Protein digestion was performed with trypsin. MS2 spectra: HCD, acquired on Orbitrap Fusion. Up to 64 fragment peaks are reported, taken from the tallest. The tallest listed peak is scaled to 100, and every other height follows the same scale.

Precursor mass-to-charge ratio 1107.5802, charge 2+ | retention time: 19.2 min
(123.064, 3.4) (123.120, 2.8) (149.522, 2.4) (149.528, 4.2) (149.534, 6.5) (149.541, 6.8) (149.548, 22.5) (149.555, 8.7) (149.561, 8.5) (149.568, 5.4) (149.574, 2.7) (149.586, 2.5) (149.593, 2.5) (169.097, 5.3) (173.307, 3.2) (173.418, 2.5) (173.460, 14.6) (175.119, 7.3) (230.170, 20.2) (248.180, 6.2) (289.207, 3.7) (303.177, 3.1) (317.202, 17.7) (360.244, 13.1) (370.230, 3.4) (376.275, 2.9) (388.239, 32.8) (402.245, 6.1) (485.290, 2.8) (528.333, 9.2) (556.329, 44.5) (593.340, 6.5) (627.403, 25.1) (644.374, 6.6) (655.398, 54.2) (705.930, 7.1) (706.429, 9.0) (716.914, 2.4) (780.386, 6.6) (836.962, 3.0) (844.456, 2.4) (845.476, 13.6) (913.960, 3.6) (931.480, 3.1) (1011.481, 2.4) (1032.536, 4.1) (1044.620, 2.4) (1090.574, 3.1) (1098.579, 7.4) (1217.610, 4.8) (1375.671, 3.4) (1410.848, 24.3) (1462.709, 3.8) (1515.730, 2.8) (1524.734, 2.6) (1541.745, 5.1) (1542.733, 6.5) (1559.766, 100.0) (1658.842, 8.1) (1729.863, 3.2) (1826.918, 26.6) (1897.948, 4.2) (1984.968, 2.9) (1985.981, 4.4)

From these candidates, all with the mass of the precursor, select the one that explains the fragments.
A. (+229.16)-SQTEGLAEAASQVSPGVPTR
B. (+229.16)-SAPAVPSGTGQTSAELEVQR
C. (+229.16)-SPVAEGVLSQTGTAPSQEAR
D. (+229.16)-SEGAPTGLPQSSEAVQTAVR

(+229.16)-SAPAVPSGTGQTSAELEVQR (B). A count of matched b and y ions gives 4 for A, 22 for B, 3 for C and 4 for D.

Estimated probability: 99%
Identified fragments:
- 1559.766: y15
- 655.398: b5
- 556.329: b4
- 388.239: b2
- 1826.918: y18
- 627.403: a5
- 230.170: intact tag
- 317.202: b1
- 360.244: a2
- 528.333: a4
- 1658.842: y16
- 1098.579: p-H2O 2+
- 175.119: y1
- 780.386: y15 2+
- 644.374: y5
- 1542.733: y15-NH3
- 402.245: y3
- 169.097: int. AP
- 1541.745: y15-H2O
- 1217.610: y11
- 1897.948: y19
- 1032.536: y9
- 1462.709: y14
- 289.207: a1
- 913.960: y18 2+
- 370.230: b2-H2O
- 1375.671: y13
- 1729.863: y17
- 931.480: y8
- 303.177: y2
- 485.290: b3
- 844.456: y7